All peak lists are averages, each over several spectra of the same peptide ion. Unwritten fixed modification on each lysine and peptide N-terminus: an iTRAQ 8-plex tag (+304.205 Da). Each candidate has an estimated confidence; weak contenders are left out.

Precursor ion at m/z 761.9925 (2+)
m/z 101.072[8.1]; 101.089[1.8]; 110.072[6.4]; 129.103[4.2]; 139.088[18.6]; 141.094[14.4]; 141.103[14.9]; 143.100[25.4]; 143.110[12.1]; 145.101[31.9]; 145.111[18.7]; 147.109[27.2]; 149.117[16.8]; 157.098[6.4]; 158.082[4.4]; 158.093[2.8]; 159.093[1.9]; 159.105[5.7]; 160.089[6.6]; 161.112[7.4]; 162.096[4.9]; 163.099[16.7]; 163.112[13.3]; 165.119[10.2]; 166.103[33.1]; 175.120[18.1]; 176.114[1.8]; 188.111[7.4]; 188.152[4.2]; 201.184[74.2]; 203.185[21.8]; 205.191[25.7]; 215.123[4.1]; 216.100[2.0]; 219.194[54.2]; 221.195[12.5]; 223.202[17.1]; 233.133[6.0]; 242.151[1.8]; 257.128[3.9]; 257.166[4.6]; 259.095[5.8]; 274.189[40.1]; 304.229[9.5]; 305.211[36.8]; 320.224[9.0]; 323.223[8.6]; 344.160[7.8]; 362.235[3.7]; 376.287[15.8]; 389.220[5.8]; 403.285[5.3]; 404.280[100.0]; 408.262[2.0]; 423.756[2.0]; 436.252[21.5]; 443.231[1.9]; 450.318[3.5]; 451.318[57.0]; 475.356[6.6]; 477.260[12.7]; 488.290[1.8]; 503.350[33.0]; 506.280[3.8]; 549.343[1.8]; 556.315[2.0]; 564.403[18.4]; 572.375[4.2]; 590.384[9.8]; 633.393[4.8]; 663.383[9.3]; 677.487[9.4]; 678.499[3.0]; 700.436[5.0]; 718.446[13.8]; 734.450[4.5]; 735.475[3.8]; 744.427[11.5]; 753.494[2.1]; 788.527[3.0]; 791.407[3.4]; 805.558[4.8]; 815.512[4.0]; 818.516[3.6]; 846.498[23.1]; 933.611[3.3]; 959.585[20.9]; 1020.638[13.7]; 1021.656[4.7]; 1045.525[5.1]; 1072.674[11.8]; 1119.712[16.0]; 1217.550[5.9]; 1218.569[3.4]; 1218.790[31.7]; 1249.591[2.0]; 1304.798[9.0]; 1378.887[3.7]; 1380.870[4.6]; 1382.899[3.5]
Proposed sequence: VVSQQLIK, probability 99%
Mods: only the fixed ones; Molecular formula: C55[13C]14H123N17[15N]2O18; Calculated monoisotopic mass: 1521.9704 Da; Bonds covered: 7 of 7
Peaks accounted for:
- immonium Q, 101.072
- tag ion, 305.211
- internal SQQ, 344.160
- a1+, 376.287
- y4++, 403.285
- b1+, 404.280
- internal VSQQ, 443.231
- y1+, 451.318
- a2+, 475.356
- b2+, 503.350
- y2+, 564.403
- b3-H2O+, 572.375
- b3+, 590.384
- y3+, 677.487
- y3+ isotope, 678.499
- b4-H2O+, 700.436
- b4+, 718.446
- p-NH3++, 753.494
- y4-NH3+, 788.527
- y4+, 805.558
- a5+, 818.516
- b5+, 846.498
- y5+, 933.611
- b6+, 959.585
- y6+, 1020.638
- y6+ isotope, 1021.656
- b7+, 1072.674
- y7+, 1119.712

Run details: The material is from Escherichia coli. The technique used to fragment the peptides was HCD.